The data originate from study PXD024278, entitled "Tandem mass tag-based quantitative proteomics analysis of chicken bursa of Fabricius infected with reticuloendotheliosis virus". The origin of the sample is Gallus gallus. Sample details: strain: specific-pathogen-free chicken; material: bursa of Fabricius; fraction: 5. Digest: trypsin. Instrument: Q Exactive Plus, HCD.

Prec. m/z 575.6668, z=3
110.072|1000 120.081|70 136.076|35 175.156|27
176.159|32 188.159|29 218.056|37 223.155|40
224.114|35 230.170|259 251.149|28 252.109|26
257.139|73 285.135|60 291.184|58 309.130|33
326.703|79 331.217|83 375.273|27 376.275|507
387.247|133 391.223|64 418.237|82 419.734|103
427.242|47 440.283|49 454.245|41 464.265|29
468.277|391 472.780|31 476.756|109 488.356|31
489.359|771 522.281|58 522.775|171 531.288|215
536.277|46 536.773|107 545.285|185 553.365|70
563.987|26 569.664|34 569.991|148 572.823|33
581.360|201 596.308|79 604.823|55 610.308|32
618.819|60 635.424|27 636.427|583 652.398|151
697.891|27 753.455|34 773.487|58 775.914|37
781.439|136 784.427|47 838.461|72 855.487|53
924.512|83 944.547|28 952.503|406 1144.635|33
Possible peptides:
1. (+229.16)-THIAEGNHFIK(+229.16) (confident, 99%)
PTMs: a TMT 6/10/11-plex tag on the N-terminus and a TMT 6/10/11-plex tag on K11
Chemical formula: C73[13C]8H127N19[15N]2O20
Measured neutral mass: 1723.979 Da
Fragment annotation: 110.072 imm H, 120.081 imm F, 223.155 HI-CO internal, 224.114 NH-CO internal, 230.170 cleaved tag, 251.149 HI internal, 252.109 NH internal, 257.139 HF-CO internal, 285.135 HF internal, 291.184 b3++, 309.130 GNH internal, 326.703 b4++, 331.217 b1, 376.275 y1, 387.247 y4++, 391.223 b5++, 419.734 b6++, 440.283 a2, 464.265 y6-NH3++, 468.277 b2, 472.780 y6++, 476.756 b7++, 489.359 y2, 536.277 b8-H2O++, 536.773 b8-NH3++, 545.285 b8++, 553.365 a3, 569.664 p-H2O+++, 569.991 p-NH3+++, 572.823 y8++, 581.360 b3, 610.308 b9-NH3++, 618.819 b9++, 636.427 y3, 652.398 b4, 697.891 y10++, 773.487 y4, 781.439 b5, 838.461 b6, 924.512 a7, 944.547 y6, 952.503 b7, 1144.635 y8